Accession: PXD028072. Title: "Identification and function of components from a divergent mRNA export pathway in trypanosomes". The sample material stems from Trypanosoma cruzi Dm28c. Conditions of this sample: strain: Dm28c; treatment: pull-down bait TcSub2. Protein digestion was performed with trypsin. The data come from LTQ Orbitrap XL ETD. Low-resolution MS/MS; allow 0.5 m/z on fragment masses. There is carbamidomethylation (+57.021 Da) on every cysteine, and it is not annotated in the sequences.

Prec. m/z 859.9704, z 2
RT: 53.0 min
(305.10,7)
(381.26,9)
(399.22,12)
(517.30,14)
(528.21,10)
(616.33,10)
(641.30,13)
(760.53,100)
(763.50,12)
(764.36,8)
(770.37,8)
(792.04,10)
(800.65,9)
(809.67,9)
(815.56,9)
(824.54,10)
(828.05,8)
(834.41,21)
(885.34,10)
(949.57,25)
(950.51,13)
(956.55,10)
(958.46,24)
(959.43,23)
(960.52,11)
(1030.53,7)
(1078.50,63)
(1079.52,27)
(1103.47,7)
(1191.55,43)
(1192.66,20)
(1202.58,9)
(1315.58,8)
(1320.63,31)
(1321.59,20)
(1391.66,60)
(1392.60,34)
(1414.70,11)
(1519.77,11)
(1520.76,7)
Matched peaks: 305.10 (y3 +SAK), 517.30 (y5 +LV), 616.33 (y6 +V), 763.50 (y7 +F), 834.41 (y8 +A), 949.57 (y9 +D), 1078.50 (y10 +E), 1191.55 (y11 +L), 1320.63 (y12 +E), 1391.66 (y13 +A), 1519.77 (y14 +K), 760.53 (y14++), 824.54 (y15++ +Q), 399.22 (b4), 528.21 (b5 +E), 641.30 (b6 +L), 770.37 (b7 +E), 885.34 (b8 +D), 956.55 (b9 +A), 1103.47 (b10 +F), 1202.58 (b11 +V), 1315.58 (b12 +L), 1414.70 (b13 +V), 815.56 (y15-H2O++), 381.26 (b4-H2O), 950.51 (y9 isotope), 1079.52 (y10 isotope), 1192.66 (y11 isotope), 1321.59 (y12 isotope), 1392.60 (y13 isotope), 1520.76 (y14 isotope)
Leading candidate: AQKAELEDAFVLVSAK (confidence 0.99)
Chemical formula: C77H127N19O25
Calculated monoisotopic mass: 1717.9251 Da
Error: +0.7 ppm
Share of listed intensity explained: 86%
Bonds covered: 13 of 15
Precursor neutral mass: 1717.926 Da
Stretches of unproven order: S14-K16